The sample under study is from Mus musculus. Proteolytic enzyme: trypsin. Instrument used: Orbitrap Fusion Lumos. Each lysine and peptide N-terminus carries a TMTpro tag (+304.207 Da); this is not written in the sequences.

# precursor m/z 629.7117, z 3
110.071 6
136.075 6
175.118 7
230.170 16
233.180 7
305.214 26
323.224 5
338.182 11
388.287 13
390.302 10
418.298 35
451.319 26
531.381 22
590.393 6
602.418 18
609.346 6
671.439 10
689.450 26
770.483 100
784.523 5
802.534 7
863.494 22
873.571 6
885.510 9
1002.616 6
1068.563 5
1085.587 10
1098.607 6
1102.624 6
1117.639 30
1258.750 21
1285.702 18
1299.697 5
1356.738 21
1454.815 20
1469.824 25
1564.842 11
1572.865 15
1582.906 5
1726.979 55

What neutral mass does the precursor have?
1886.113 Da, the result of (m/z minus 1.00728) times 3.

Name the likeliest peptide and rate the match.
LLASIAEDYRK
Chance of being right: 0.99

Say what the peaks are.
770.483 y3, 418.298 b1, 1117.639 b8, 689.450 b4, 305.214 whole tag, 451.319 y1, 1469.824 y10, 531.381 b2, 1356.738 y9, 1285.702 y8, 602.418 b3, 1085.587 y6, 671.439 b4-H2O, 390.302 a1, 885.510 y4, 802.534 b5, 873.571 b6, 1002.616 b7, 590.393 y2-NH3, 136.075 Imm-Y, 1068.563 y6-NH3, 784.523 b5-H2O

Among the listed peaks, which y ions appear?
y1, y3, y4, y6, y8, y9 and y10.

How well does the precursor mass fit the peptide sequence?
Calculation gives m/z 629.7114, hence an error of +0.5 ppm.

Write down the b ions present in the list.
b1, b2, b3, b4, b5, b6, b7 and b8.